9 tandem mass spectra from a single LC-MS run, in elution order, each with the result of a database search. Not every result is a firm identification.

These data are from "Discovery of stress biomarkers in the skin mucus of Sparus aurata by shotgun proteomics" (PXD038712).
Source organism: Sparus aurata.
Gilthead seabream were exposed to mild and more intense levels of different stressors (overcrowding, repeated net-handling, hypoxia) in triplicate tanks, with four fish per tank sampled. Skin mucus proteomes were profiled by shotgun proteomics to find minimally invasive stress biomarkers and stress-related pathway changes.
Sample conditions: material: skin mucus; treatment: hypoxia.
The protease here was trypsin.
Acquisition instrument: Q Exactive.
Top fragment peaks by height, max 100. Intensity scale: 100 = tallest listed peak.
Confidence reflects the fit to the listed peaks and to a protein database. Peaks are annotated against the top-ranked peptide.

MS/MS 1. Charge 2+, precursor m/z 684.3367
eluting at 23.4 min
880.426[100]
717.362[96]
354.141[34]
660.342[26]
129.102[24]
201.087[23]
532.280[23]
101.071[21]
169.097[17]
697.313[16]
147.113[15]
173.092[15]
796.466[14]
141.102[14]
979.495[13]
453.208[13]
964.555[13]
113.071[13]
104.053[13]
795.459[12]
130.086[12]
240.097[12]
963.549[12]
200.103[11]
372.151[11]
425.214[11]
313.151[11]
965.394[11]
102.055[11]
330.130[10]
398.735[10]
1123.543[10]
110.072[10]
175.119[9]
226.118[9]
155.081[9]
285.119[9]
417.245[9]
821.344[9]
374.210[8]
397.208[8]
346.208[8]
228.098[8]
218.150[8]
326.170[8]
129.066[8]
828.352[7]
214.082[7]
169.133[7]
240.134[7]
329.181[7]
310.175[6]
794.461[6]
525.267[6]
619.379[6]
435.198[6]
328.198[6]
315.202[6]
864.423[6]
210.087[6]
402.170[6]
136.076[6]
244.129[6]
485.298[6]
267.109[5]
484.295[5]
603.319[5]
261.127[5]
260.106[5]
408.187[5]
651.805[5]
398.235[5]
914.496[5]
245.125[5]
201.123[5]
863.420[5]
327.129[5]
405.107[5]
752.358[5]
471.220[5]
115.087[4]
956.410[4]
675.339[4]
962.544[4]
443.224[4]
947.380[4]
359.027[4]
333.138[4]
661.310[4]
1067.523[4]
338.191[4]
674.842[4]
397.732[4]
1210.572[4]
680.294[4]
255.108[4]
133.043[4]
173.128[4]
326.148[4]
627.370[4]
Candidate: not identified

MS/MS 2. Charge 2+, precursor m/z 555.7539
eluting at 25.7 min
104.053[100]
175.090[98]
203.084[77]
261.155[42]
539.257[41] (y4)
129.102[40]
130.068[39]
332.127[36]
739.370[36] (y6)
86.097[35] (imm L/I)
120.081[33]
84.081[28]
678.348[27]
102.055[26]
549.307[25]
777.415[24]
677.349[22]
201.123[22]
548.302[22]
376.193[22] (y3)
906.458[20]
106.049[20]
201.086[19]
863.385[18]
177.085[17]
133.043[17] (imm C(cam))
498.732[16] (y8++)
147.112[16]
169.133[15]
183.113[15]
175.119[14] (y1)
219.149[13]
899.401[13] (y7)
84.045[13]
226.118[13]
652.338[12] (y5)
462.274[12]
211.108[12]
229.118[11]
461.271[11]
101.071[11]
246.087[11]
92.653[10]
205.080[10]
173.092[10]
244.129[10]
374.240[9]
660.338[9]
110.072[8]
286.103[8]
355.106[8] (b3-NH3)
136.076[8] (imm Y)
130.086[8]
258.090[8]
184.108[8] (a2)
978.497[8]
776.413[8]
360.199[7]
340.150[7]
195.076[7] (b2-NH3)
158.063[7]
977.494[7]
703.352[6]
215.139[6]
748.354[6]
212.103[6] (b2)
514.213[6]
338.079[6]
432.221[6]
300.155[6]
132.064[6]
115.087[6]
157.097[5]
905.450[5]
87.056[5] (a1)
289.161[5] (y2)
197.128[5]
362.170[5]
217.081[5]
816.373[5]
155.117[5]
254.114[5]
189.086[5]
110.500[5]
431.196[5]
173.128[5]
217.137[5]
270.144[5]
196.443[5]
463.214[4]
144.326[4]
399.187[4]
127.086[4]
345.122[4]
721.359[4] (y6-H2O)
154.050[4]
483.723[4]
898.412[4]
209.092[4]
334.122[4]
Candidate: NPC[+57.0215]SLYSNR 0.99
Probable co-eluting peptide: MAEVESSINK (2+), giving 147.112 = y1, 203.084 = b2, 261.155 = y2, 332.127 = b3, 374.240 = y3, 431.196 = b4, 461.271 = y4, 548.302 = y5, 677.349 = y6, 776.413 = y7, 905.450 = y8

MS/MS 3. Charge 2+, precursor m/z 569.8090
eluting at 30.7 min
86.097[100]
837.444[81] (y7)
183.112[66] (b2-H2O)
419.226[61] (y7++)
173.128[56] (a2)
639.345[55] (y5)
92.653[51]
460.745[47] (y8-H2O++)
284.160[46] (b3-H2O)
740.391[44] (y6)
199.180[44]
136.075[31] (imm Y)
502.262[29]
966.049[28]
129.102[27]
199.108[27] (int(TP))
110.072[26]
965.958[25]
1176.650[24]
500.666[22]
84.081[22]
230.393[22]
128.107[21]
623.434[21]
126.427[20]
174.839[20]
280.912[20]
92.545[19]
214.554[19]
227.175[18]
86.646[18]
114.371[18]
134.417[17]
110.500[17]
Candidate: VTTPTTTVYR 0.90

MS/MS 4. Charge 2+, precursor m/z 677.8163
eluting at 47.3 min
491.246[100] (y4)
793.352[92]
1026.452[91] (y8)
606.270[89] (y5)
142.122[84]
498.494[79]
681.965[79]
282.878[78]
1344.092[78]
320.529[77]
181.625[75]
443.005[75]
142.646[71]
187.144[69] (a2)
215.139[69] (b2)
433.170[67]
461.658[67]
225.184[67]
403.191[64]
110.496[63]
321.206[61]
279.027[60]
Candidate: ITNYAWDQSEK 0.90

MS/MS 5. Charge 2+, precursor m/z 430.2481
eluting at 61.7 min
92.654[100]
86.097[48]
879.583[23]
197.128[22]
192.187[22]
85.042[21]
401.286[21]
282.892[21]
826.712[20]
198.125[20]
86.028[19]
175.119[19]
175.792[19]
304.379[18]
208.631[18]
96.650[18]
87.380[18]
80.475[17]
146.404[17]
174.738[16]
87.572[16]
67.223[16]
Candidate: unassigned

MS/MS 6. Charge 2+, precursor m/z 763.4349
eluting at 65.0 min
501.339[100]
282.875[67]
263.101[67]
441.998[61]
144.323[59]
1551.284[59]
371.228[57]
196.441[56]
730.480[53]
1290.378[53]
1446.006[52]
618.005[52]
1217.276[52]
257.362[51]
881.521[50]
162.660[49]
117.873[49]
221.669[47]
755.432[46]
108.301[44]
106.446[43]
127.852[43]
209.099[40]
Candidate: no reliable match

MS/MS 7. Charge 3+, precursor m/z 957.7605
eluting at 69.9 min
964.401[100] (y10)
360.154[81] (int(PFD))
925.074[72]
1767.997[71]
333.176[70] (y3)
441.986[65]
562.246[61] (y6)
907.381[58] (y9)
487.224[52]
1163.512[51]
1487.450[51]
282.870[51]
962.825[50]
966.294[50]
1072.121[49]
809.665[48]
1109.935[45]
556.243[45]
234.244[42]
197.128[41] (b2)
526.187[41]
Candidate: VPFDASTLHQSDAMAAQHGMVDGGDGEK 0.60

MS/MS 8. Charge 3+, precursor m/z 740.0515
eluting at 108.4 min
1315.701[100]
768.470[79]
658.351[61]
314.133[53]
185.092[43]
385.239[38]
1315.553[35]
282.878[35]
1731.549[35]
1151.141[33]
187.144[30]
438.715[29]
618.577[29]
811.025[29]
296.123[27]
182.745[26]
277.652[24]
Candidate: unassigned

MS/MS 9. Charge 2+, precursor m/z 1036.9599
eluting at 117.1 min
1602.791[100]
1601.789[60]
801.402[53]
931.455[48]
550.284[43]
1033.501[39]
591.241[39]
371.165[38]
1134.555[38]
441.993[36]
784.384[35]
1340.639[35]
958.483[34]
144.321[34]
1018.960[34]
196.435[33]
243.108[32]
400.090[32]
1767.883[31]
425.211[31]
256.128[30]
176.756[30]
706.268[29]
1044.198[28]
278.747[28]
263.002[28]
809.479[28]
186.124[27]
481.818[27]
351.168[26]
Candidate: unassigned